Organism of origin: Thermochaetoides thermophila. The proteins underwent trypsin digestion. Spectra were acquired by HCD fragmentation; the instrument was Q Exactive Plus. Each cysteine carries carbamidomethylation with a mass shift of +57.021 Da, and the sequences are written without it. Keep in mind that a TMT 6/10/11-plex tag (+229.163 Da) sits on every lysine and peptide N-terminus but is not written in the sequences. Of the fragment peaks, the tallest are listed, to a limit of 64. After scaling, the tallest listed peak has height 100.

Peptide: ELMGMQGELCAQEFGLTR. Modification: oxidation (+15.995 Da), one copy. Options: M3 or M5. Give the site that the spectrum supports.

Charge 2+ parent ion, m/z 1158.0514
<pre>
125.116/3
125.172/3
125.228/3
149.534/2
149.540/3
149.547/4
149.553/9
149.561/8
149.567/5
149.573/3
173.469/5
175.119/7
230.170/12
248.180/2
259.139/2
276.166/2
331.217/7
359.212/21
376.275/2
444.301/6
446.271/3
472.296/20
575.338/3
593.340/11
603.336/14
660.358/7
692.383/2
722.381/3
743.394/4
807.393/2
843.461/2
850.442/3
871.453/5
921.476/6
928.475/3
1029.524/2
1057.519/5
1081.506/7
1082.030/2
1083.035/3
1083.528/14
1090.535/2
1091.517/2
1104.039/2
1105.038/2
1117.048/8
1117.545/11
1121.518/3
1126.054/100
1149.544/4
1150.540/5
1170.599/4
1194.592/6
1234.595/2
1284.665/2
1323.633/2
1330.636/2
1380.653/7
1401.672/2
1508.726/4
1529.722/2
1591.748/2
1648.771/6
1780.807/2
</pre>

The site is M5, that is, ELMGM(ox)QGELCAQEFGLTR. On the basis of b3 at 603.336 and b4 at 660.358, the site that fits is M5, not M3.

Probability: 99%
Interpreted peaks: 175.119 y1 | 230.170 intact tag | 259.139 y2-NH3 | 276.166 y2 | 331.217 a1 | 359.212 b1 | 444.301 a2 | 446.271 y4 | 472.296 b2 | 575.338 a3 | 593.340 y5 | 603.336 b3 | 660.358 b4 | 722.381 y6 | 743.394 b5-CH4SO | 807.393 b5 | 850.442 y7 | 871.453 b6-CH4SO | 921.476 y8 | 928.475 b7-CH4SO | 1057.519 b8-CH4SO | 1081.506 y9 | 1121.518 b8 | 1126.054 prec-CH4SO++ | 1149.544 prec-NH3++ | 1170.599 b9-CH4SO | 1194.592 y10 | 1234.595 b9 | 1323.633 y11 | 1330.636 b10-CH4SO | 1380.653 y12 | 1401.672 b11-CH4SO | 1508.726 y13 | 1529.722 b12-CH4SO | 1591.748 y14-CH4SO | 1648.771 y15-CH4SO